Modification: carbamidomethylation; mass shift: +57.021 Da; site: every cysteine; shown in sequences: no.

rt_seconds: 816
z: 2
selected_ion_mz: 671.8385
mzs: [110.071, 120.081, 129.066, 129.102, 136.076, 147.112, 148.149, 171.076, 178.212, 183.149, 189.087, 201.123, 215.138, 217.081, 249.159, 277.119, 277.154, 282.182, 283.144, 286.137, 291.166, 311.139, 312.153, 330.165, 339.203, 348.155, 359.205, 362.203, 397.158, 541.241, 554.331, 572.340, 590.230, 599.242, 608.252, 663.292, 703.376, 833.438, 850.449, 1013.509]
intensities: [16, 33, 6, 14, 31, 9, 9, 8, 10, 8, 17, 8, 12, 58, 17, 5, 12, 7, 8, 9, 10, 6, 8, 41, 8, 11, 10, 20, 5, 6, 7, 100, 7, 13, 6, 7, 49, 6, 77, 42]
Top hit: TDLYFMPLAGSK (high, 99%)
PTMs: none
Molecular formula: C62H95N13O18S
Monoisotopic mass: 1341.6639 Da
Cleavages seen: 8 of 11
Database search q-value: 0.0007
Measured neutral mass: 1341.662 Da
Order not shown by the fragments: T1-D2, P7-L8, G10-S11
Labelled peaks: y6 572.340, y8 850.449, b2 217.081, y7 703.376, y9 1013.509, b3 330.165, Imm-F 120.081, Imm-Y 136.076, y4 362.203, int(LY-CO) 249.159, a2 189.087, y1-H2O 129.102, int(LY) 277.154, y3 291.166, y1 147.112, int(PLAG) 339.203, b3-H2O 312.153, int(YF-CO) 283.144, int(PLA) 282.182, y6-H2O 554.331, int(YF) 311.139, int(AG) 129.066

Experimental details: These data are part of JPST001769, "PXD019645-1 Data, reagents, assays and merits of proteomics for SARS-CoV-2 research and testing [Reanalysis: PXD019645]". The digestion used trypsin. The mass spectrometer was Orbitrap Fusion Lumos.